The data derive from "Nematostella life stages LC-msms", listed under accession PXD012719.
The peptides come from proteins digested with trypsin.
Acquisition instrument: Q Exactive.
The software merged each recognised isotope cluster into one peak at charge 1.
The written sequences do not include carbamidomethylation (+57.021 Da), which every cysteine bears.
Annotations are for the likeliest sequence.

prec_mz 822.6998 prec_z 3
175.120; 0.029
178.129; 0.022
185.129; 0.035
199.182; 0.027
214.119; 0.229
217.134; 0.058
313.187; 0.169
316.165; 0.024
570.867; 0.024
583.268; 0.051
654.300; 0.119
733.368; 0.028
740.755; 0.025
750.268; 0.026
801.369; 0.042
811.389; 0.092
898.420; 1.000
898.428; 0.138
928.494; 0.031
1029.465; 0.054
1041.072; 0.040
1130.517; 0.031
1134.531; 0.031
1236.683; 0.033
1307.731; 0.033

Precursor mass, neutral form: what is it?
Using (m/z − 1.00728) × 3, the mass is 2465.078 Da.

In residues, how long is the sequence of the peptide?
The peptide is 19 residues long.

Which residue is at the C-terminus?
The residue is arginine (R).

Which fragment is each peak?
y_1 = 175.120, y_4 = 583.268, y_5 = 654.300, y_6 = 801.369, y_7 = 898.420, y_8 = 1029.465, y_9 = 1130.517, b_2 = 214.119, b_3 = 313.187, b_6 = 733.368, internal-PFA = 316.165

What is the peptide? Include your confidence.
VNVICFQECWTMPFAFCTR
Estimated confidence: near certain, 99%

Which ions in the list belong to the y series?
y1, y4, y5, y6, y7, y8 and y9.